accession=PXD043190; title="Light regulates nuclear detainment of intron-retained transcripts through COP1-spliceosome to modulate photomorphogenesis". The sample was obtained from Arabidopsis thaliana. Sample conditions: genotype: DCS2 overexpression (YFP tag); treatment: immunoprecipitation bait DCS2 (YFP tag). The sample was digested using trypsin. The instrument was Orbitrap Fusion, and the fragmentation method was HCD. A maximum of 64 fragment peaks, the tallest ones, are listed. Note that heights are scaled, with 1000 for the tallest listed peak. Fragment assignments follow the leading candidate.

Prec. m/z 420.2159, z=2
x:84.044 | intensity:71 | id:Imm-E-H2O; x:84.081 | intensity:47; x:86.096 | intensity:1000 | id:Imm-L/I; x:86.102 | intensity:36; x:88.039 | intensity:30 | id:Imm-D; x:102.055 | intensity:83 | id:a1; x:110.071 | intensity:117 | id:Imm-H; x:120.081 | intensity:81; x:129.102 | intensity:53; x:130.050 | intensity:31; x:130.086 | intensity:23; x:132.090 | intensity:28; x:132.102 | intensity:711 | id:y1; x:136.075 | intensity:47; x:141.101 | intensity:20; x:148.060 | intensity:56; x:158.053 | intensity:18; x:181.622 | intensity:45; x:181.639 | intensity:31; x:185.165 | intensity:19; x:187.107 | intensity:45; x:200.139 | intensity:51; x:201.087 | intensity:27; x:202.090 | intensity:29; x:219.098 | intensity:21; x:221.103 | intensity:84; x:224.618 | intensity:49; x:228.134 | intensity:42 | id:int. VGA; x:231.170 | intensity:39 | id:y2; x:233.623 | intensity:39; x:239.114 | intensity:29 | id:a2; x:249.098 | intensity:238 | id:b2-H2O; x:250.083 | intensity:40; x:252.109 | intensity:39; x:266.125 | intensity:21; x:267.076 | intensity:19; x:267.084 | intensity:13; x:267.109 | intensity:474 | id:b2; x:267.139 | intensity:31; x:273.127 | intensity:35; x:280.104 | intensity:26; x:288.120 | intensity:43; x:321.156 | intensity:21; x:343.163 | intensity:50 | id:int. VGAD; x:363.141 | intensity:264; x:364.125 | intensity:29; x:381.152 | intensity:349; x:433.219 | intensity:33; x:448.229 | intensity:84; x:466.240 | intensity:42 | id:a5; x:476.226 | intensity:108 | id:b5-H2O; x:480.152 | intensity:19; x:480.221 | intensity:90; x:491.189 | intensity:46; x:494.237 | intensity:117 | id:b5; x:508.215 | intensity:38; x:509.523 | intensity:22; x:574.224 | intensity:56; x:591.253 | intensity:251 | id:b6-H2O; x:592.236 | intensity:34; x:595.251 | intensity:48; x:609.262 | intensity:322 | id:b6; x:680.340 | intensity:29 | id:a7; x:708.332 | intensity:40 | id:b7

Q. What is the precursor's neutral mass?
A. M = (m/z − 1.00728) × 2 = 838.417 Da.

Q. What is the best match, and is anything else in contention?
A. EHVGADVI, probability 0.95

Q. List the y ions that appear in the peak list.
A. y1 and y2.